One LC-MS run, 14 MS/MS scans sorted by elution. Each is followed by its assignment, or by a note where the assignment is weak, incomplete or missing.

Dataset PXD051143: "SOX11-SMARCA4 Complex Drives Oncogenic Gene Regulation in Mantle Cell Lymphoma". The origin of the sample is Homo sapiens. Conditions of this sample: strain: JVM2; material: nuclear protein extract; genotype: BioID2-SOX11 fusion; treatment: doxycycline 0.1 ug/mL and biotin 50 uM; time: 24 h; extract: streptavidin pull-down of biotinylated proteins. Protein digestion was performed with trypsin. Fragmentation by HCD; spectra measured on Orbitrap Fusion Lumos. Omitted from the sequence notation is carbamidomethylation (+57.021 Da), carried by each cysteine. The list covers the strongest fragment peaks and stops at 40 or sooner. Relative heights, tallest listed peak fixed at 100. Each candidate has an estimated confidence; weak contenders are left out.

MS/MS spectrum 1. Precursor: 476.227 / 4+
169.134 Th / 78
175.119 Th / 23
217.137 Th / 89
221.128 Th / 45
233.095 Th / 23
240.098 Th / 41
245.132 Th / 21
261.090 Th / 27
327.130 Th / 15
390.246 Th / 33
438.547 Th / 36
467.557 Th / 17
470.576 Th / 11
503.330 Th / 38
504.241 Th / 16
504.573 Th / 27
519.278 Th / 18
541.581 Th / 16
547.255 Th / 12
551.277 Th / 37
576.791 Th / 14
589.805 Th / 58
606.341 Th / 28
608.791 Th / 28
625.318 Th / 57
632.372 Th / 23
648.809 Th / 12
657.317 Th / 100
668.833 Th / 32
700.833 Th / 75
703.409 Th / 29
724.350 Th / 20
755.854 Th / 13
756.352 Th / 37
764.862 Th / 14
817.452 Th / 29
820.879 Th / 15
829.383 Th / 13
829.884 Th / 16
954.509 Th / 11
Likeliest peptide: IMEQSPDM[Oxidation]HNAEISKR
Assignment confidence: 0.99
Modifications: oxidation on M8
Theoretical neutral mass: 1900.8771 Da
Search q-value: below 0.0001
Annotated peaks:
y1: 175.119
a2: 217.137
ME-28 internal: 233.095
b2: 245.132
ME internal: 261.090
y3: 390.246
y11^3: 438.547
y12^3: 467.557
y4: 503.330
y9-64^2: 519.278
y9^2: 551.277
y10-64^2: 576.791
y10^2: 608.791
y11-64^2: 625.318
y5: 632.372
y11-17^2: 648.809
y11^2: 657.317
y12-64^2: 668.833
y12^2: 700.833
y6: 703.409
y13-18^2: 755.854
y13-17^2: 756.352
y13^2: 764.862
y7: 817.452
y14^2: 829.383
y14^2 M+1: 829.884
y8: 954.509

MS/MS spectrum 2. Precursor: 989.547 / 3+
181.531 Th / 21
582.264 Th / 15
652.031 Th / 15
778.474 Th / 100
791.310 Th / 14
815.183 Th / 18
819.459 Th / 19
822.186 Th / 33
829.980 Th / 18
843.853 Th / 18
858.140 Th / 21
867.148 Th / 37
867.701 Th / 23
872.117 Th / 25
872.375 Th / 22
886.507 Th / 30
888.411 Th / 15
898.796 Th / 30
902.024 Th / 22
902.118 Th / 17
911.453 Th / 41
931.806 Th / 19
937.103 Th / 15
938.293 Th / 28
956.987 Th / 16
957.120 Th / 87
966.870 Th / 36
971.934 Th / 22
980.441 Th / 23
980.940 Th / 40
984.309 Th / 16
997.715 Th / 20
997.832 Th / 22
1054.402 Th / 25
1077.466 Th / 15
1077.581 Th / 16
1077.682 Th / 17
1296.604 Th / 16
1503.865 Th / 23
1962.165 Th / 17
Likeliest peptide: none found

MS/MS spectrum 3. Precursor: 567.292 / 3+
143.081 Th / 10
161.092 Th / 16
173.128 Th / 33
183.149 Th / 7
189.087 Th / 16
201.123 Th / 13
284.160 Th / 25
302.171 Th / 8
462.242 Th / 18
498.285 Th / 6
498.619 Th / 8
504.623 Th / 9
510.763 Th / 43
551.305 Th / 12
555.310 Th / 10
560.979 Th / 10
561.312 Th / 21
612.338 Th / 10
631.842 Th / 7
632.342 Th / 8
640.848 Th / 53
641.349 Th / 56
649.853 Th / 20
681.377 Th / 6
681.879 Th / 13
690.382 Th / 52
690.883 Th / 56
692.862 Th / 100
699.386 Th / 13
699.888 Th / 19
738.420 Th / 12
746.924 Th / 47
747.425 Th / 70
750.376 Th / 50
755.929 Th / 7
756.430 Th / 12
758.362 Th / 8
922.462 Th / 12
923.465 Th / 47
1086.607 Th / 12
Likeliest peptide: SLDPADERDDVLAKR
Assignment confidence: 0.60
Competing matches: something unlisted (0.40)
Annotated peaks:
a2: 173.128
b2: 201.123
y12^3: 462.242
y9^2: 551.305
y12^2: 692.862
y13^2: 750.376

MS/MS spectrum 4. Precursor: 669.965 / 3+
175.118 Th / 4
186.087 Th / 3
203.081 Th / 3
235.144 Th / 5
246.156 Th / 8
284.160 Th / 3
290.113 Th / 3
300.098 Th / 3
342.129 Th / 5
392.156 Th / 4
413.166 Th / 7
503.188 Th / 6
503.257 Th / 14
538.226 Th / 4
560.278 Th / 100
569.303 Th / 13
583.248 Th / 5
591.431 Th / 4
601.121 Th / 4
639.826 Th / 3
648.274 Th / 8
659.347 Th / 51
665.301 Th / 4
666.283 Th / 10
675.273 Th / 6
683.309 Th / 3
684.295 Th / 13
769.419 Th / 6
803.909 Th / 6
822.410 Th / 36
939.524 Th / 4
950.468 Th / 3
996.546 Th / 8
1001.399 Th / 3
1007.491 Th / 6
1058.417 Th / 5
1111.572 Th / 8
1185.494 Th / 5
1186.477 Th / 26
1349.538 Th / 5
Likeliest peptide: unknown
Seems to contain ions of: GAVDGGLSIPHSTK/2 at m/z 669.85, with y5 569.303, y7 769.419, y9 939.524, y10 996.546, y11 1111.572

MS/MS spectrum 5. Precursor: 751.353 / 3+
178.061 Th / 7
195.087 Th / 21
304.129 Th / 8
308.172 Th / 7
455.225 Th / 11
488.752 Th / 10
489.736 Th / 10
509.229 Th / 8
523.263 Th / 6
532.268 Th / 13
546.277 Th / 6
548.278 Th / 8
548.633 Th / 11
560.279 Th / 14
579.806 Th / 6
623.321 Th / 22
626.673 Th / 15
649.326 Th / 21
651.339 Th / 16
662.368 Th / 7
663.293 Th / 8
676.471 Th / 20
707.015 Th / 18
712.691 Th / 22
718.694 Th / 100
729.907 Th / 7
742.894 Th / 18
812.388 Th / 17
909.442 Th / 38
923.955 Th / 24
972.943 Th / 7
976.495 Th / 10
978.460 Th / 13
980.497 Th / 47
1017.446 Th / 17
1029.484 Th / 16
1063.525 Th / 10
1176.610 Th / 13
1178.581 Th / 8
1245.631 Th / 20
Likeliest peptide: no confident match

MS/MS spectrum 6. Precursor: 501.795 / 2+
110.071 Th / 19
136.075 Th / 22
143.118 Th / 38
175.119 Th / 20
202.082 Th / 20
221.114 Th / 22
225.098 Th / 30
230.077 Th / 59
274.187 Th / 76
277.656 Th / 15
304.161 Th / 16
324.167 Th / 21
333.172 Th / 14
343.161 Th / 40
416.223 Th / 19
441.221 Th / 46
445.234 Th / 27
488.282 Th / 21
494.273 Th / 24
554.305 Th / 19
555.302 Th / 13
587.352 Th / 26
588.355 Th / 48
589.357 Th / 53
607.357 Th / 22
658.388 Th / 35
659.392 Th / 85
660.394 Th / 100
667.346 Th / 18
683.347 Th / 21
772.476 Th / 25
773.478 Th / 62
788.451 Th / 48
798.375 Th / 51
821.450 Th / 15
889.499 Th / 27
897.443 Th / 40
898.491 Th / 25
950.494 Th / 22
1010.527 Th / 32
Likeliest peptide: no peptide assigned
Seems to contain ions of: GISHVIVDEIHER/3 at m/z 501.94, with y1 175.119, y2 304.161, y3 441.221, b5 494.273, y4 554.305, b6 607.357, y5 683.347, y6 798.375, b8 821.450, y7 897.443, b9 950.494, y8 1010.527

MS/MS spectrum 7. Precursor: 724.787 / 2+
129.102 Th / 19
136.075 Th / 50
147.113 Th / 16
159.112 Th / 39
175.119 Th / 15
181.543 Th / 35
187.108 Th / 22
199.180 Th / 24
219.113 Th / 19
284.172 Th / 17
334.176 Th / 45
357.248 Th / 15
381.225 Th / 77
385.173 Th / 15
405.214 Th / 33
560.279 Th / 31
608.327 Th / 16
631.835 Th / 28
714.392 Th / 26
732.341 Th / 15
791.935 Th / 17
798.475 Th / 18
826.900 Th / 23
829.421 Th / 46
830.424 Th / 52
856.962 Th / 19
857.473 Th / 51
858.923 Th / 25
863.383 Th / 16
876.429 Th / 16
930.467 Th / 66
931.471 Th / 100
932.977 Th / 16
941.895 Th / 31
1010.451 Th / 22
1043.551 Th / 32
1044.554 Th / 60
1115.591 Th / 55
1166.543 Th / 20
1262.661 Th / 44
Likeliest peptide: no reliable match

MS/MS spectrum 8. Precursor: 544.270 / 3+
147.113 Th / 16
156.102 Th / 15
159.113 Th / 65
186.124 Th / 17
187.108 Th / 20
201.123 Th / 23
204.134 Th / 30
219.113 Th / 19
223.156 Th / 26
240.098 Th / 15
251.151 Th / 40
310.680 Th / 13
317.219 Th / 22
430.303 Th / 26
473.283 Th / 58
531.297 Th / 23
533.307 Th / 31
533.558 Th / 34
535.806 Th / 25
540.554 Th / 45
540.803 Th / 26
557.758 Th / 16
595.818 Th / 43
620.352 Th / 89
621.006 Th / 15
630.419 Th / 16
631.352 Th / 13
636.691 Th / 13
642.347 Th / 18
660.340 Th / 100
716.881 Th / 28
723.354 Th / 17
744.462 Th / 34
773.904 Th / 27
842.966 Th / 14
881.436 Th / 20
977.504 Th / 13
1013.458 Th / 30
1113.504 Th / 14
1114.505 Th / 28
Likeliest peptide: no confident match

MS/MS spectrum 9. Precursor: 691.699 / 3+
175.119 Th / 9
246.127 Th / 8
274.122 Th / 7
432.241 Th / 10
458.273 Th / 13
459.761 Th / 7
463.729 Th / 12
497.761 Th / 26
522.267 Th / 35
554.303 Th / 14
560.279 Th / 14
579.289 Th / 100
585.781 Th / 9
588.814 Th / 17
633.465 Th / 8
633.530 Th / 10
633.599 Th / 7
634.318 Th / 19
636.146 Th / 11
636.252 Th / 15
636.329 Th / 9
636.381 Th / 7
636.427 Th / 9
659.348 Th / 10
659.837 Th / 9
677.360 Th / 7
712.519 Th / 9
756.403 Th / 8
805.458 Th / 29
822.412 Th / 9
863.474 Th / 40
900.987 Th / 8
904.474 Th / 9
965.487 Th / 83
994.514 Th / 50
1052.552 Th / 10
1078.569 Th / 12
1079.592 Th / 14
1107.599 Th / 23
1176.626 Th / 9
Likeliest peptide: unidentified

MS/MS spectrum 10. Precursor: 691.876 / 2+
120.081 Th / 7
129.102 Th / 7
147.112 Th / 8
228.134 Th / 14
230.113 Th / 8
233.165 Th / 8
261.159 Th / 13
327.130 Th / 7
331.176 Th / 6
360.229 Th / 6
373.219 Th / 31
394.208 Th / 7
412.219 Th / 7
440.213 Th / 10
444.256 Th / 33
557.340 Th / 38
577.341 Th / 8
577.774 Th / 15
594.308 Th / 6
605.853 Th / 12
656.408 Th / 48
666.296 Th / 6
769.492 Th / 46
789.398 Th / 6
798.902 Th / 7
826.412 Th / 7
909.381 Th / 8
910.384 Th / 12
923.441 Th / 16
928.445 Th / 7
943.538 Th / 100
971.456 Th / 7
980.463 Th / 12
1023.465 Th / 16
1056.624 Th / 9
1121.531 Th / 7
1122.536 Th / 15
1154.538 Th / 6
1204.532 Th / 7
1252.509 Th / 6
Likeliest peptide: unassigned

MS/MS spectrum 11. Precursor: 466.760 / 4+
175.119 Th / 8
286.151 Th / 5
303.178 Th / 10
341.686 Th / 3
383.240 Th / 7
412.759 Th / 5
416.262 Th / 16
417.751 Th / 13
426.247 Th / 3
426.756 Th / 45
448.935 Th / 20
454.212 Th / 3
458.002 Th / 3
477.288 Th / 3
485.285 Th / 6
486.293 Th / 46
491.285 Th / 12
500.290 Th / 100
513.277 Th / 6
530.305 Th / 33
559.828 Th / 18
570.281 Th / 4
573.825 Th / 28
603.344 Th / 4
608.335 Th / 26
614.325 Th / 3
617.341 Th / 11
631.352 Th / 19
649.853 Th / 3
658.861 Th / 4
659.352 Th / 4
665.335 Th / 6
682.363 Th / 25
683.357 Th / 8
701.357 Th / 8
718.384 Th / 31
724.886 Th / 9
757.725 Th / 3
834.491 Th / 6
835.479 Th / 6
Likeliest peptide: RRPEILSFFSTNLQR
Assignment confidence: 0.99
Modifications: none
Theoretical neutral mass: 1863.0115 Da
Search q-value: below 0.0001
From protein: Integrator complex subunit 1 (INTS1, Q8N201)
Protein positions: 2076-2090
Annotated peaks:
y1: 175.119
y2-17: 286.151
y2: 303.178
b6^2: 383.240
y3: 416.262
b7-18^2: 417.751
b7^2: 426.756
b8-18^2: 491.285
b8^2: 500.290
y4-17: 513.277
y4: 530.305
b9^2: 573.825
b10-18^2: 608.335
y5-17: 614.325
b10^2: 617.341
y5: 631.352
b11-18^2: 658.861
b11-17^2: 659.352
y6-17: 701.357
y6: 718.384
b12^2: 724.886
b7-18: 834.491
b7-17: 835.479

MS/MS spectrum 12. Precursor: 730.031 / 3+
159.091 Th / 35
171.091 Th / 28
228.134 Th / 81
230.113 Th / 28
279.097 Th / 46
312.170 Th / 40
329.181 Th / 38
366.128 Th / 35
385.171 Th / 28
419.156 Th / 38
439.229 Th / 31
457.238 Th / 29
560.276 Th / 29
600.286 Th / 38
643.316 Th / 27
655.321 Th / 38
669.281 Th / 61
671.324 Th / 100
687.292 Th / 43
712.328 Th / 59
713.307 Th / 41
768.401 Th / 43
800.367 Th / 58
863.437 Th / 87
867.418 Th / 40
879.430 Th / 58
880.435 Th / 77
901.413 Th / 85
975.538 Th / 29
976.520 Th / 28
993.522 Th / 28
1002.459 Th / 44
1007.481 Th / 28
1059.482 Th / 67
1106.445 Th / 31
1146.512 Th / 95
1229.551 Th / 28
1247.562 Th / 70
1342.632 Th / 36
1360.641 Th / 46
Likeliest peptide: no peptide assigned

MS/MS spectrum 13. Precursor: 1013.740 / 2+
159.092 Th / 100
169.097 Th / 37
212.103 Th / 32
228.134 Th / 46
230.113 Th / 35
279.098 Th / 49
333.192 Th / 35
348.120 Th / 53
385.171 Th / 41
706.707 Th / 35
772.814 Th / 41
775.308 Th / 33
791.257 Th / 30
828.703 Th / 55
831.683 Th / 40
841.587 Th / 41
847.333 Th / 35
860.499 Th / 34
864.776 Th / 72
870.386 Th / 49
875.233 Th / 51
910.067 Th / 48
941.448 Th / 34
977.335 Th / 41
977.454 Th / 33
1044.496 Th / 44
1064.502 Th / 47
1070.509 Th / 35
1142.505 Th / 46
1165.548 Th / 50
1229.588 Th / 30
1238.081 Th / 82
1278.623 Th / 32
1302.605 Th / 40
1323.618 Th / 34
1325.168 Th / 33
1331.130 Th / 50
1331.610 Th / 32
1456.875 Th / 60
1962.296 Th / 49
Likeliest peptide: unassigned

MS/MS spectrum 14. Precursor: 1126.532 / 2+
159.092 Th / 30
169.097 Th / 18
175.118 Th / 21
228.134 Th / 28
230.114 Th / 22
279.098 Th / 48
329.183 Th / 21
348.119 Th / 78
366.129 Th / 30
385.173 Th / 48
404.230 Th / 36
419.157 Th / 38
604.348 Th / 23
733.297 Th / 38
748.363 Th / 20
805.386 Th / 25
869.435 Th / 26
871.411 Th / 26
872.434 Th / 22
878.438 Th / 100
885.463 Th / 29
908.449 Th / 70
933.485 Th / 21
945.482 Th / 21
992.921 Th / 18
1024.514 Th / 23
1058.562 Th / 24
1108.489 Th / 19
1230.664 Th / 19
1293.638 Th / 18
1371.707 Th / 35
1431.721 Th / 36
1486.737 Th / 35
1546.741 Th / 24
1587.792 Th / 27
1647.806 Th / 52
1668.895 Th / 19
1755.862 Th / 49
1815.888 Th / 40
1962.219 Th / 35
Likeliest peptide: no confident match